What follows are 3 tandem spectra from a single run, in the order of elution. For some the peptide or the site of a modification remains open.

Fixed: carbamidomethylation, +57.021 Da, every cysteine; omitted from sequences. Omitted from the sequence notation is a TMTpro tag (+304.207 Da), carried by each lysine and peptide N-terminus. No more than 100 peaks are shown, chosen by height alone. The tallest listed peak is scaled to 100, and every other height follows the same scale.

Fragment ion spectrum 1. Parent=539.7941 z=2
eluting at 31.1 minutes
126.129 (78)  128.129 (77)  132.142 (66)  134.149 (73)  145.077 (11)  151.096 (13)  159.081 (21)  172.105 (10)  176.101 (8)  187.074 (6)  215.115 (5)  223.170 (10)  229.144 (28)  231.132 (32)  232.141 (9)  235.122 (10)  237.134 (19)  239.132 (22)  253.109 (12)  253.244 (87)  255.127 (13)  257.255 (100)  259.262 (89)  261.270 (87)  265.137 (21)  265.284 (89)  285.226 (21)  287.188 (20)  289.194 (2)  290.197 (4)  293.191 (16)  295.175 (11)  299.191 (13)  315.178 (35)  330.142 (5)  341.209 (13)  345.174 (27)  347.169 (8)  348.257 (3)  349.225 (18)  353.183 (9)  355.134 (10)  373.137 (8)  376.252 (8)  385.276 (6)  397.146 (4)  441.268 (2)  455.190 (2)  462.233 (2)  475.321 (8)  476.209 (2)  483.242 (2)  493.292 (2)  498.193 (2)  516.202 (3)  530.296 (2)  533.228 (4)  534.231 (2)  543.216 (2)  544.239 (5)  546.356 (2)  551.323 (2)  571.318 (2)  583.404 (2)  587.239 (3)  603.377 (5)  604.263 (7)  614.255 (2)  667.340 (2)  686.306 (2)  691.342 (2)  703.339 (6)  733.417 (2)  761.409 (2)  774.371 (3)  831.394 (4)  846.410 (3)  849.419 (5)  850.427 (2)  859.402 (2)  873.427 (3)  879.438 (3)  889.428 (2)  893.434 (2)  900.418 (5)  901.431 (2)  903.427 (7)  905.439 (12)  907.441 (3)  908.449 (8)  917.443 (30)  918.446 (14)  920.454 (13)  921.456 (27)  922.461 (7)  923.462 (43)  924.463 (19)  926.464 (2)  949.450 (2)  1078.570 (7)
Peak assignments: 126.129 reporter, 128.129 reporter, 134.149 reporter, 132.142 reporter, 232.141 y2, 376.252 b1, 475.321 b2, 347.169 y3, 604.263 y6, 703.339 y7, 603.377 b4, 215.115 y2-NH3, 330.142 y3-NH3, 533.228 y5, 348.257 a1, 587.239 y6-NH3, 516.202 y5-NH3, 686.306 y7-NH3, 546.356 b3, 534.231 y5 isotope, 476.209 y4
Putative peptide: AVAGEDGR (prob. 0.85)
Modifications: only the fixed ones
Intensity explained: 24%
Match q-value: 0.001
Observed mass: 1077.574 Da
Peptide ends: one end was not made by the enzyme

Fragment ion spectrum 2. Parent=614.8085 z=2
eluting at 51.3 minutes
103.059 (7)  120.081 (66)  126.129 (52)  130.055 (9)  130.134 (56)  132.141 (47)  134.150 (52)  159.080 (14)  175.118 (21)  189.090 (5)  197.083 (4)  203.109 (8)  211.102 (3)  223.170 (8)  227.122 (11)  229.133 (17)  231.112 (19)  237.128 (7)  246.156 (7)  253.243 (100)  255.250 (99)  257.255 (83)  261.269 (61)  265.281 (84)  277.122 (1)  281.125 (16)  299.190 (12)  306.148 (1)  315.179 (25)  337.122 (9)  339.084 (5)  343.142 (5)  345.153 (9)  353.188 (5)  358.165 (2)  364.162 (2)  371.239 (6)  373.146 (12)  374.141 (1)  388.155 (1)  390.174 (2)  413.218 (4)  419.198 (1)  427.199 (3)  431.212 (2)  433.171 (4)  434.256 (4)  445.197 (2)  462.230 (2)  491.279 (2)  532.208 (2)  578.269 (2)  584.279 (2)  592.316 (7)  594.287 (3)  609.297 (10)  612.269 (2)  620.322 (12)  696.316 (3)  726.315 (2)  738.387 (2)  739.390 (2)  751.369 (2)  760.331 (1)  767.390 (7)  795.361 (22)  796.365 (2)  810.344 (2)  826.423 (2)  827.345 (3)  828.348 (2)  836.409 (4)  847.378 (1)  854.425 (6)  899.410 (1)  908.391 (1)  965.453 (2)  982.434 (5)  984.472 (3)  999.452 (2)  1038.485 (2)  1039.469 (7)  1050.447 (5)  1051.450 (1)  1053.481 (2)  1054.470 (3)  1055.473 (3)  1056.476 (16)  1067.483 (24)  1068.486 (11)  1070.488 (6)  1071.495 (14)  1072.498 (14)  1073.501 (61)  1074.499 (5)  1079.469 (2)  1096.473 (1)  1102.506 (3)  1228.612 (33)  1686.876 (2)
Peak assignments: 120.081 immonium F, 130.134 reporter, 134.150 reporter, 126.129 reporter, 132.141 reporter, 1228.612 parent, 795.361 y7, 175.118 y1, 229.133 y2-NH3, 620.322 b3, 609.297 y5, 246.156 y2, 767.390 b4, 854.425 b5, 836.409 b5-H2O, 434.256 b1, 462.230 y4, 491.279 b2, 826.423 a5, 965.453 b6-H2O, 739.390 a4, 796.365 y7 isotope
Putative peptide: EGEFSEAR (prob. 0.85)
Modifications: only the fixed ones
Intensity explained: 33%
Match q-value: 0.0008
Observed mass: 1227.602 Da
Peptide ends: one end was not made by the enzyme

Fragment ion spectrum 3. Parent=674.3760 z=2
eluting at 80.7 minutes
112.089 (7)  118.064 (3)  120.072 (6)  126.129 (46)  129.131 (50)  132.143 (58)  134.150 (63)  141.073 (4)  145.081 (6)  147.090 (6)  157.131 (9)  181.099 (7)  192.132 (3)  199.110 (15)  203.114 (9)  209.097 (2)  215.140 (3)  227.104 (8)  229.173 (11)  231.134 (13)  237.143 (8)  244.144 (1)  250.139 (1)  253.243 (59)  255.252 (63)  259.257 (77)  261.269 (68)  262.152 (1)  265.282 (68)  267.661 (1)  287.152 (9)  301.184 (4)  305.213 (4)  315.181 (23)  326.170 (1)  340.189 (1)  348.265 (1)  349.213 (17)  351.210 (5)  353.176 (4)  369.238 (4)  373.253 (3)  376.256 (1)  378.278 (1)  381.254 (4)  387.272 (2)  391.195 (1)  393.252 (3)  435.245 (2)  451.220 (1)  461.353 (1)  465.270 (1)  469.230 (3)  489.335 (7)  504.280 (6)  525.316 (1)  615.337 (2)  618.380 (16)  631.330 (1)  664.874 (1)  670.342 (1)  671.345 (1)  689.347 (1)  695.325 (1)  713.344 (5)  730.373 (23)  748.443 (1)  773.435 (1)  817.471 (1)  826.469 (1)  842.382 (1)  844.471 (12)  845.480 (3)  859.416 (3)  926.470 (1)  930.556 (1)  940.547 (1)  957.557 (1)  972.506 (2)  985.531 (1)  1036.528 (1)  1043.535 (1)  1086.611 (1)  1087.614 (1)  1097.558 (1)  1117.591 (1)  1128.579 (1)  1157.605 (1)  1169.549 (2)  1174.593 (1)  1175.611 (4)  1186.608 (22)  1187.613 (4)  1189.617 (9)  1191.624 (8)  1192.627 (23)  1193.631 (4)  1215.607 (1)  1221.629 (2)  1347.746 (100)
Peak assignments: 1347.746 parent, 134.150 reporter, 132.143 reporter, 129.131 reporter, 126.129 reporter, 730.373 y6, 618.380 b3, 844.471 b5, 489.335 b2, 504.280 y4, 713.344 y6-NH3, 305.213 tag ion, 845.480 b5 isotope, 859.416 y7, 972.506 y8, 957.557 b6, 1087.614 b7 isotope, 376.256 b1, 262.152 y2, 1086.611 b7, 244.144 y2-H2O, 842.382 y7-NH3, 391.195 y3, 826.469 b5-H2O
Putative peptide: ALEPELESR (prob. 0.75)
Observed mass: 1346.737 Da

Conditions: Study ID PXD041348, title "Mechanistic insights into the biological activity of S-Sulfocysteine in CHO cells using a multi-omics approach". Biological source: Cricetulus griseus. Sample details: run type: fraction series; strain: CHO-K1 GS; material: cells; extract: tryptic peptides, high pH reversed-phase fraction; fraction: fraction 1. The enzyme used for digestion was trypsin. Run on timsTOF Pro.